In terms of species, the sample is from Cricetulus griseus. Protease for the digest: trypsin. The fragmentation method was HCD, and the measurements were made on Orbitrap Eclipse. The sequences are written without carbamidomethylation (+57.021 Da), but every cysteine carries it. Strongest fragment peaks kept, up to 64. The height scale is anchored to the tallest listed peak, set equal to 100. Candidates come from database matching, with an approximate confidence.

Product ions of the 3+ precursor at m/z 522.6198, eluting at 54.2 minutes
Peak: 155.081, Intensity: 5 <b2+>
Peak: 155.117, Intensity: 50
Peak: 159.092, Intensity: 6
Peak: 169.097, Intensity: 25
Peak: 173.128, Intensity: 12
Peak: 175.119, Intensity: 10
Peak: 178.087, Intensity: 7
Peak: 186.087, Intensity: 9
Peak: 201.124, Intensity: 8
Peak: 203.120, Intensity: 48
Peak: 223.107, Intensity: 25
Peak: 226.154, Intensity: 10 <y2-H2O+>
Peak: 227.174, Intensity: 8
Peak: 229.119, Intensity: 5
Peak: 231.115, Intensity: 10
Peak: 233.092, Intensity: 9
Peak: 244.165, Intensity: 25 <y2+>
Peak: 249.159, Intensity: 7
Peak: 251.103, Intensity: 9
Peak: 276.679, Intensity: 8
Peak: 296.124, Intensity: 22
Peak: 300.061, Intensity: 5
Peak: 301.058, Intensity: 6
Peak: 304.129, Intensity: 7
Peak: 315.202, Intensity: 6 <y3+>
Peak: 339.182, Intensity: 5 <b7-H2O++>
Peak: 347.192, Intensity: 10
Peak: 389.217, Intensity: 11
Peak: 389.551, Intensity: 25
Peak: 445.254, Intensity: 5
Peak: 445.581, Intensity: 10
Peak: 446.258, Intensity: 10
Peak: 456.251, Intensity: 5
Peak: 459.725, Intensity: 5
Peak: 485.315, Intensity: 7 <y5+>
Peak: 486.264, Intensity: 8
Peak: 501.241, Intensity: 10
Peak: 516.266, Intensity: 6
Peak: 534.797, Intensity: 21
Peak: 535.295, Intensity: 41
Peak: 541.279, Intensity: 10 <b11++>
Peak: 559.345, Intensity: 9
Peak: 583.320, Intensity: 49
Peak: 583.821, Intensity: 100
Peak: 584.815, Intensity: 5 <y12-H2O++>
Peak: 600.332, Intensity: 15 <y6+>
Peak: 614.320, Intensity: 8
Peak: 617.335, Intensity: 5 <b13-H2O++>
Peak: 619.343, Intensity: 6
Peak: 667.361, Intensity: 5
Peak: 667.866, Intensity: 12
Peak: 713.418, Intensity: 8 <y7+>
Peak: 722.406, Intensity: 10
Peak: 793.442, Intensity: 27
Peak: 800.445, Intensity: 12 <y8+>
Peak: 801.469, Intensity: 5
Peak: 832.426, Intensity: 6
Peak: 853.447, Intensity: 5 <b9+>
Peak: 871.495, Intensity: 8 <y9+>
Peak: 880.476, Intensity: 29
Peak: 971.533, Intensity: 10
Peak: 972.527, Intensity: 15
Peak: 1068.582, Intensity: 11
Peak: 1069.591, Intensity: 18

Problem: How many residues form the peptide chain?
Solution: Its length is 16 residues.

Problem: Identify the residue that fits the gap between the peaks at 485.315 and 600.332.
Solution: The spacing of 115.017 matches aspartate (D), whose residue mass is 115.027.

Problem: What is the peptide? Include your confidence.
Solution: PGKPTVDASLDVAAPK
P(correct): 99%